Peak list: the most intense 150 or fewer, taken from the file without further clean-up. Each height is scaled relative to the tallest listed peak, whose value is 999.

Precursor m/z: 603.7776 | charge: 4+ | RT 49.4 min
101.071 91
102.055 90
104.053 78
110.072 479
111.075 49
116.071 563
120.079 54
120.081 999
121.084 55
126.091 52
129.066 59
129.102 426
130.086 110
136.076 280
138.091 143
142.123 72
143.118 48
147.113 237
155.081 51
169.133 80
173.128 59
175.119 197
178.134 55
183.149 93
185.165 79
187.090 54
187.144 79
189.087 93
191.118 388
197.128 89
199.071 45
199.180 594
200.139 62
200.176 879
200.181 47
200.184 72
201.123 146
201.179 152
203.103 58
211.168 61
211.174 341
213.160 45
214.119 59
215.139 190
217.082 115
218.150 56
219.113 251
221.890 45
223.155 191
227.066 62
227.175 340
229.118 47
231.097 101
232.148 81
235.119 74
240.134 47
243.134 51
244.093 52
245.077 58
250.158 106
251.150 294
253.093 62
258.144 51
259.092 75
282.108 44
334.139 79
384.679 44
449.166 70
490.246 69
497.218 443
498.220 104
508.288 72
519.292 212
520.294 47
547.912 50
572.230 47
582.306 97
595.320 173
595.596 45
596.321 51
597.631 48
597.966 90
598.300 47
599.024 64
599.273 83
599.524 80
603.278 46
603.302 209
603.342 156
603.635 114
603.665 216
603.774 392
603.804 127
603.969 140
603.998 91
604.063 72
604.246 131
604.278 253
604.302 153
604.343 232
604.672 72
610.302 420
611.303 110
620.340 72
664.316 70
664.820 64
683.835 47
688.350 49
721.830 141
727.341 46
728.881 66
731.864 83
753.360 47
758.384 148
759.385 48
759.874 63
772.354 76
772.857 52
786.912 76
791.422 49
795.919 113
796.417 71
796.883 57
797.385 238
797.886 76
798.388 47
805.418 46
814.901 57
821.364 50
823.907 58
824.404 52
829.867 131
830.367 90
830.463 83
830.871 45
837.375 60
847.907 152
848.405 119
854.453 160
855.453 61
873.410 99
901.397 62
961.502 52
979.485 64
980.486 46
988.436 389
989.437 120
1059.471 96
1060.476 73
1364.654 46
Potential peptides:
  HIM(+15.99)DIQDTDENTEPHTPFQK (confident, 99%)
Modifications: oxidation on M3 | Monoisotopic mass: 2411.0700 Da | Matched intensity: 27% | Cleavages seen: 10 of 19 | From protein: Protein translocase subunit SecDF (secDF, O32047) | Residues: 427-446 | Taxon: Bacillus subtilis | Neutral mass: 2411.081 Da | Stretches of unproven order: H1-I2, M3-Q6, E10-E13, P14-H15, P17-F18
Fragment annotation: F immonium 120.081, H immonium 110.072, y1-H2O 129.102, precursor⁴⁺ 603.774, b2 251.150, y1 147.113, y4 519.292, a2 223.155, y7 854.453, y2²⁺ 138.091, y12²⁺ 721.830, y14²⁺ 829.867, y1-NH3 130.086, Q immonium 101.071, y14²⁺ 13C 830.367, E immonium 102.055, precursor-H2O⁴⁺ 599.273, precursor-NH3⁴⁺ 599.524, M immonium 104.053, y13²⁺ 772.354, y5 620.340, y11²⁺ 664.316, y11²⁺ 13C 664.820, y7 13C 855.453, F immonium 13C 121.084, y13²⁺ 13C 772.857, y2-NH3 258.144, H immonium 13C 111.075, y4 13C 520.294, y14²⁺ 13C2 830.871

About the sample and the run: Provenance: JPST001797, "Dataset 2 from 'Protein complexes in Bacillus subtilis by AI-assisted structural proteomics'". Source organism: Bacillus subtilis subsp. subtilis str. 168. Conditions of this sample: strain: 168; material: cell debris (insoluble fraction); treatment: in-cell crosslinking with DSSO; fraction: SCX 13. Digest: trypsin. Data acquired on Q Exactive HF.